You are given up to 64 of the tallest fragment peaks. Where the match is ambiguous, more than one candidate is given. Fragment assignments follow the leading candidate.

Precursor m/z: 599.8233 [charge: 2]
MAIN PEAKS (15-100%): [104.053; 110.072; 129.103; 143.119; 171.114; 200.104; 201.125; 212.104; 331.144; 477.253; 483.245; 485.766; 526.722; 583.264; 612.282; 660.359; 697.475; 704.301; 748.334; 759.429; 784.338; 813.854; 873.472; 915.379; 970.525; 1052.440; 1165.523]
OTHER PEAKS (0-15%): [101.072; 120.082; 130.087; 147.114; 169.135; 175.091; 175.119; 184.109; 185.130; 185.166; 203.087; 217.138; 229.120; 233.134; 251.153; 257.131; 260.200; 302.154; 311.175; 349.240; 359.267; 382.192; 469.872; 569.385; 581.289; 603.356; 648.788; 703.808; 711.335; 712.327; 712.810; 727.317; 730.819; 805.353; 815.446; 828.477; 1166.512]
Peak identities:
| m/z | ion |
|---|---|
| 147.114 | y1 |
| 260.200 | y2 |
| 359.267 | y3 |
| 660.359 | y6 |
| 759.429 | y7 |
| 873.472 | y8 |
| 970.525 | y9 |
| 485.766 | y9²⁺ |
| 229.120 | b2 |
| 129.103 | y1-H2O |
| 130.087 | y1-NH3 |
| 477.253 | y9-NH3²⁺ |
| 201.125 | a2 |
| 311.175 | PNV internal |
Interpretation: DIPNVGEDVLK, very strong
Formula: C52H87N13O19; Monoisotopic mass: 1197.6241 Da; Mass error: +6.6 ppm; Cleavages seen: 7 of 10; Species: Acididesulfobacillus acetoxydans; Neutral mass: 1197.632 Da
Probably co-isolated: GLMAQMLHMGDEGHNR (3+), giving b2 171.114, y1 175.119, b3 302.154, y4 483.245, y6 727.317, y7 784.338, y8 915.379, y9 1052.440, y10 1165.523

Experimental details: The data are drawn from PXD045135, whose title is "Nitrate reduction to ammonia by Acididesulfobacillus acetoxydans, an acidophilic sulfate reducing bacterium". The sample was obtained from Acididesulfobacillus acetoxydans. The sample: strain: DSM 29876; material: cells; medium: anoxic basal medium with glycerol and yeast extract; time: mid-exponential phase; treatment: nitrate as electron acceptor (20 mM nitrate). The digesting enzyme was trypsin. The instrument in this experiment was Orbitrap Exploris 480; ions were fragmented by HCD.